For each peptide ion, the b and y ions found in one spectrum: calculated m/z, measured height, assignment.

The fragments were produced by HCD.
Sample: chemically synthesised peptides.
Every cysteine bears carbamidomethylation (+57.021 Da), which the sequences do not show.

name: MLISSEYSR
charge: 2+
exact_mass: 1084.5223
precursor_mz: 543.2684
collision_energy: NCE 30
peakList:
  954.489: 17.7  # y8
  841.405: 100.0  # y7
  824.386: 1.0  # b7
  728.321: 95.3  # y6
  641.289: 22.5  # y5
  554.257: 4.7  # y4
  425.214: 6.5  # y3
  421.206: 3.3  # y7++
  358.216: 4.5  # b3
  262.151: 0.9  # y2
  245.132: 50.1  # b2
  175.119: 4.6  # y1

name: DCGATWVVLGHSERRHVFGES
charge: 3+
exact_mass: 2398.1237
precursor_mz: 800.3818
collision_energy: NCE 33
peakList:
  1147.548: 4.5  # b20++
  1062.540: 100.0  # y19++
  1054.516: 9.0  # b18++
  1034.030: 21.5  # y18++
  998.511: 85.7  # y17++
  987.512: 5.3  # y8
  947.987: 64.3  # y16++
  854.948: 61.3  # y15++
  831.411: 3.2  # y7
  805.413: 45.1  # y14++
  755.879: 19.3  # y13++
  699.337: 16.9  # y12++
  675.310: 6.0  # y6
  670.826: 4.0  # y11++
  602.297: 3.4  # y10++
  505.171: 5.6  # b5
  404.123: 9.6  # b4
  333.086: 36.1  # b3
  276.065: 24.3  # b2
  106.050: 4.1  # y1

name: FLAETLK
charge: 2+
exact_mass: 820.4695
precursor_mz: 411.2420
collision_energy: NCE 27
peakList:
  674.408: 28.0  # y6
  561.324: 100.0  # y5
  490.287: 6.4  # y4
  361.245: 7.4  # y3
  261.160: 17.4  # b2
  260.197: 5.6  # y2
  147.113: 7.7  # y1

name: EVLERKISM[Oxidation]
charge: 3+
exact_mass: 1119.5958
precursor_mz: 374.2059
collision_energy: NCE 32
peakList:
  779.408: 15.7  # y6
  650.365: 5.5  # y5
  496.284: 5.3  # y8++
  446.750: 100.0  # y7++
  390.208: 37.8  # y6++
  325.686: 14.2  # y5++
  253.085: 53.6  # y2
  166.053: 74.6  # y1